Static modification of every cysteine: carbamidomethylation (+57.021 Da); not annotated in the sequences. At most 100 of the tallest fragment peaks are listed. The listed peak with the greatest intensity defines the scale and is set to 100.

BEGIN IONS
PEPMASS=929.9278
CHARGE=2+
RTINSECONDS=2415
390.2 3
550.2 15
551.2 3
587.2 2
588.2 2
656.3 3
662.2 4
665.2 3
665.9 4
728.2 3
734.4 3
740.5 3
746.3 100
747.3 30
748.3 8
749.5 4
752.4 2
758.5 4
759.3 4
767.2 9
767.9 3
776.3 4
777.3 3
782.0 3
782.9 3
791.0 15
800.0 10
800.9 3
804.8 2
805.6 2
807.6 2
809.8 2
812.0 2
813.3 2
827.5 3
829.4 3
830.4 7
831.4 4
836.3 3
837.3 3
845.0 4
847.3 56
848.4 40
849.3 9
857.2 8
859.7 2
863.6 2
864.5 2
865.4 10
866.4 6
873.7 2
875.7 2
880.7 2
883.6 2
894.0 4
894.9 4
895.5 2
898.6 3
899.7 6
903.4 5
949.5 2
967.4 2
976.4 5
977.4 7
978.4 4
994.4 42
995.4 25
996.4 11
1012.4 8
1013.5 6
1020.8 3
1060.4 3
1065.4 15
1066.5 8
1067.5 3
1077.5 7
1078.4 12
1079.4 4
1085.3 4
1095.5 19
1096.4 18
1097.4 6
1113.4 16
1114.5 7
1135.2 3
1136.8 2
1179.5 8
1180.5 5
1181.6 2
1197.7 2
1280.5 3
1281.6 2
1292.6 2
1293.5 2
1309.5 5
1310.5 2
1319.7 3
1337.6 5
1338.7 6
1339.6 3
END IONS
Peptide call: LFTCGTNAFTPVCTNR
Confidence in the match: 99%
Calculated mass: 1857.8502 Da
Error: -4.9 ppm
Share of listed intensity explained: 56%
Bonds covered: 10 of 15
Protein's organism: Homo sapiens
Identified fragments: 390.2 [y3]; 550.2 [y4]; 662.2 [b6-H2O]; 728.2 [y6-H2O]; 746.3 [y6]; 747.3 [y6 13C]; 776.3 [b7-H2O]; 791.0 [y14-H2O++]; 800.0 [y14++]; 847.3 [y7]; 865.4 [b8]; 866.4 [b8 13C]; 976.4 [y8-H2O]; 977.4 [y8-NH3]; 978.4 [y8-NH3 13C]; 994.4 [y8]; 1012.4 [b9]; 1013.5 [b9 13C]; 1065.4 [y9]; 1066.5 [y9 13C]; 1095.5 [b10-H2O]; 1113.4 [b10]; 1114.5 [b10 13C]; 1179.5 [y10]; 1180.5 [y10 13C]; 1280.5 [y11]; 1292.6 [b12-NH3]; 1309.5 [b12]; 1310.5 [b12 13C]; 1337.6 [y12]

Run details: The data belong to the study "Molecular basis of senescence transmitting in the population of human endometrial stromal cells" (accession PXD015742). The specimen is from Homo sapiens. Sample details: strain: endometrial stromal cells from menstrual blood; material: conditioned medium (secretome); treatment: sublethal H2O2 oxidative stress (senescent); time: 7 days after oxidative stress; medium: serum-free DMEM/F12, 16 h conditioning. Proteins were cut into peptides with trypsin. These spectra were measured on LTQ Orbitrap Velos. Expect fragment mass errors of up to 0.5 m/z.